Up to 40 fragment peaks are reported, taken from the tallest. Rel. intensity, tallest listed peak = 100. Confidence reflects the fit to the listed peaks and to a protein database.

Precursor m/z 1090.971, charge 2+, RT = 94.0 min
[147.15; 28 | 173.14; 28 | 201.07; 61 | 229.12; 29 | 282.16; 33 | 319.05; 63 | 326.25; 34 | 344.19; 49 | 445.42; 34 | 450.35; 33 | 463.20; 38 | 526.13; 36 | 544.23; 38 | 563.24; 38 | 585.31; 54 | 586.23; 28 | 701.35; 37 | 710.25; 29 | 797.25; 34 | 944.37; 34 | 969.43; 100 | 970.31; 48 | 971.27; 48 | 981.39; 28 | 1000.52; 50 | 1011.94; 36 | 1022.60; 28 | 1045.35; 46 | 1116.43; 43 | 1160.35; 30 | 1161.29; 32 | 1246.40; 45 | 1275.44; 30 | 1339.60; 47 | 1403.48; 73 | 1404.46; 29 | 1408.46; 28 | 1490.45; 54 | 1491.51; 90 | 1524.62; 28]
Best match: VTVEDFSGADDTFSM(+15.99)LMGDK (0.90); alternatively VTVEDFSGADDTFSMLM(+15.99)GDK (0.10)
The doubt is over which residue is modified.
Mods: oxidation on M15; Calculated monoisotopic mass: 2179.9290 Da; Matched intensity: 41%; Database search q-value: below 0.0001; Protein match: DNA gyrase subunit B (gyrB, D6GSU7); Protein positions: 599-618; Protein's organism: Filifactor alocis; Precursor neutral mass: 2179.927 Da
Peak identities, assuming the first: {"147.15": "y1", "173.14": "a2", "201.07": "b2", "282.16": "b3-H2O", "319.05": "y3", "526.13": "b5-H2O", "544.23": "b5", "563.24": "y5", "710.25": "y6", "797.25": "y7", "944.37": "y8", "1045.35": "y9", "1160.35": "y10", "1275.44": "y11", "1403.48": "y13", "1404.46": "y13 M+1", "1490.45": "y14"}

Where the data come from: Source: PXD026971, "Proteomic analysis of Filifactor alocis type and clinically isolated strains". The biological material was derived from Filifactor alocis. The study compares the whole proteomes of a Filifactor alocis reference strain and nine clinical oral isolates by label-free quantification, in triplicate cultures per strain. Strains carrying the RTX toxin gene ftxA are compared with strains lacking it. Recorded for this sample: material: cells; medium: fastidious anaerobe agar; time: 3 days; extract: tryptic digest (PreOmics iST). Proteins were cut into peptides with trypsin. Run on Orbitrap Fusion, fragmented with HCD. The fragment scans are low resolution (about ±0.5 m/z).